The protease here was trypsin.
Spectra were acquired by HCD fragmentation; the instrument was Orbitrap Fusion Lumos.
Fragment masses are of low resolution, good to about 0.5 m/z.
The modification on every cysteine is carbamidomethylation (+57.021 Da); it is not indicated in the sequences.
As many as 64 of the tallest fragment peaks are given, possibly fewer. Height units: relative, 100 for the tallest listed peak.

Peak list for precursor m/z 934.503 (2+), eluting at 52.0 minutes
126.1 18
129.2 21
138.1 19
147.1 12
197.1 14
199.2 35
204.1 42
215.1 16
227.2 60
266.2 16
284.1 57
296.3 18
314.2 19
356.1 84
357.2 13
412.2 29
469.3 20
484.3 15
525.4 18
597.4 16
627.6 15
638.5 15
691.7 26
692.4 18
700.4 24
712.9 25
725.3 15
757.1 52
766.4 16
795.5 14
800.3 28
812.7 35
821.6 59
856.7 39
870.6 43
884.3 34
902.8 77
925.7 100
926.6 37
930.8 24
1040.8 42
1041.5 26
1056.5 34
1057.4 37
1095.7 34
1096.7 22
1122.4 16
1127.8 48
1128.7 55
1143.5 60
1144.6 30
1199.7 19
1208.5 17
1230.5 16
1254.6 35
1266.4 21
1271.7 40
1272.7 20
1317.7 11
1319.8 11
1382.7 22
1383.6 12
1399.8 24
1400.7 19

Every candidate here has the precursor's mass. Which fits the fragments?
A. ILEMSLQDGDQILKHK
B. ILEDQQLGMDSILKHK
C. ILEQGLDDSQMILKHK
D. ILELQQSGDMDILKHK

D

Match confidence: very high
Annotation: y1 (147.1); y2 (284.1); y3 (412.2); y4 (525.4); y5 (638.5); y7 (884.3); y9 (1056.5); y10 (1143.5); y11 (1271.7); y12 (1399.8); y12(2+) (700.4); y13(2+) (757.1); y14(2+) (821.6); b2 (227.2); b3 (356.1); b4 (469.3); b5 (597.4); b6 (725.3); b11 (1230.5); y2-H2O (266.2); y11-NH3 (1254.6); y12-NH3 (1382.7); b7-NH3 (795.5); a2 (199.2); precursor-H2O(2+) (925.7); b3+i (357.2); y10+i (1144.6); y11+i (1272.7); y12-NH3+i (1383.6); y12+i (1400.7)